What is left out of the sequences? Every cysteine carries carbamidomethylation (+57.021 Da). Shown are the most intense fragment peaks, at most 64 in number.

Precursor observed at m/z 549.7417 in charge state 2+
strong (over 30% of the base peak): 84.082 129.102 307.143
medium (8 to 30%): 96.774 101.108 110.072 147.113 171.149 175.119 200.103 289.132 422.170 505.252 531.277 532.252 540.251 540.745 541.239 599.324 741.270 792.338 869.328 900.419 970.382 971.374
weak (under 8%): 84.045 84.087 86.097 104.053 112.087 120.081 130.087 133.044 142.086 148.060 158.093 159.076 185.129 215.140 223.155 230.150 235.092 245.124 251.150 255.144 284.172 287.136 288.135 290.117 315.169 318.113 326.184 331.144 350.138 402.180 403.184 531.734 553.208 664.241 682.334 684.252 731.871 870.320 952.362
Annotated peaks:
y1: 147.113
y2: 307.143
y3: 422.170
y4: 553.208
y5: 684.252
y6: 741.270
y8: 869.328
y9: 970.382
b2: 230.150
b8: 792.338
b9: 952.362
y1-H2O: 129.102
y1-NH3: 130.087
y2-H2O: 289.132
y2-NH3: 290.117
a1: 101.108
parent-H2O²⁺: 540.745
int TGAG: 287.136
Imm-K-NH3: 84.082
Imm-M: 104.053
Imm-C(cam): 133.044
ID: KTGAGMMDCK
Conf.: near certain, 99%
Modified residues: only the fixed ones
Chemical formula: C42H75N13O15S3
Theoretical neutral mass: 1097.4668 Da
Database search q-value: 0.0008
Measured neutral mass: 1097.469 Da
Termini: one end was not made by the enzyme

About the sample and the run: Cleaved with trypsin. Spectra were acquired by HCD fragmentation; the instrument was Q Exactive.